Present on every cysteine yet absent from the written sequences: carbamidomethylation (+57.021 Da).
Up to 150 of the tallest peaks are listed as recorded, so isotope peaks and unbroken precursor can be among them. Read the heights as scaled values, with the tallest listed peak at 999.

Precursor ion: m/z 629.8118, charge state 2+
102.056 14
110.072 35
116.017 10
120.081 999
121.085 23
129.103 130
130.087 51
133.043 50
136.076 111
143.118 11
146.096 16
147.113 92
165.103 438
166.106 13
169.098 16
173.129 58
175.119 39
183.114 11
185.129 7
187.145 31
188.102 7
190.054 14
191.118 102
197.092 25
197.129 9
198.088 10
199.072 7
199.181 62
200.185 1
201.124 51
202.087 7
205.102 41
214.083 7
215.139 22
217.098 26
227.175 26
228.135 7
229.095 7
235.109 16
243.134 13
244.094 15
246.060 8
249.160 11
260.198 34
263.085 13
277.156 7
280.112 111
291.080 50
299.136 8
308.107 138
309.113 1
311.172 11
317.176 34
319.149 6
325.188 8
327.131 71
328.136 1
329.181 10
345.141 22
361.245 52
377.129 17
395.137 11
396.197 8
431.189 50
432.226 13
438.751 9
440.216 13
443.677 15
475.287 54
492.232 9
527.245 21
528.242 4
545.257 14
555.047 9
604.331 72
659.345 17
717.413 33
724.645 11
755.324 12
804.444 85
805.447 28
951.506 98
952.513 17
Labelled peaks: 147.113 (y1 +K) | 260.198 (y2 +L) | 361.245 (y3 +T) | 475.287 (y4 +N) | 604.331 (y5 +E) | 717.413 (y6 +I) | 804.444 (y7 +S) | 951.506 (y8 +F) | 308.107 (b2 +FC) | 129.103 (y1-H2O) | 130.087 (y1-NH3) | 280.112 (a2) | 173.129 (internal-SI-CO) | 183.114 (internal-SI-H2O) | 187.145 (internal-TL-CO) | 197.129 (internal-TL-H2O) | 201.124 (internal-SI) | 215.139 (internal-TL) | 217.098 (internal-FS-H2O) | 235.109 (internal-FS) | 243.134 (internal-IE) | 244.094 (internal-EN) | 311.172 (internal-NTL-H2O) | 327.131 (internal-ENT-H2O) | 329.181 (internal-NTL) | 345.141 (internal-ENT) | 377.129 (internal-CFS-H2O) | 395.137 (internal-CFS) | 102.056 (immonium E) | 120.081 (immonium F) | 133.043 (immonium C(cam)) | 121.085 (immonium F iso1) | 309.113 (b2 iso1) | 328.136 (internal-ENT-H2O iso1) | 805.447 (y7 iso1) | 952.513 (y8 iso1)
Likeliest peptide: FCFSIENTLK
Confidence: 0.99
Mods: only the fixed ones; Elemental formula: C57H87N13O17S; Monoisotopic mass: 1257.6064 Da; Error: +2.1 ppm; Backbone bonds with an ion: 8 of 9; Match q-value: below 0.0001; Protein: Methyl-accepting chemotaxis protein (HMPREF9195_00042, A0AA87THI4); Neutral mass: 1257.609 Da; Order taken from the database: F1-C2

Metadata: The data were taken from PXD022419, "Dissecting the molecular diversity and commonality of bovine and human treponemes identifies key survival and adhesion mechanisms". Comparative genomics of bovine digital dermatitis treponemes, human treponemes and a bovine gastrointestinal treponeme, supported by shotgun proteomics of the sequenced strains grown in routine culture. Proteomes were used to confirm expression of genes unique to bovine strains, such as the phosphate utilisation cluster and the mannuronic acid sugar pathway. Recorded for this sample: material: cell pellet. The proteins were cleaved with trypsin. Spectra from Q Exactive.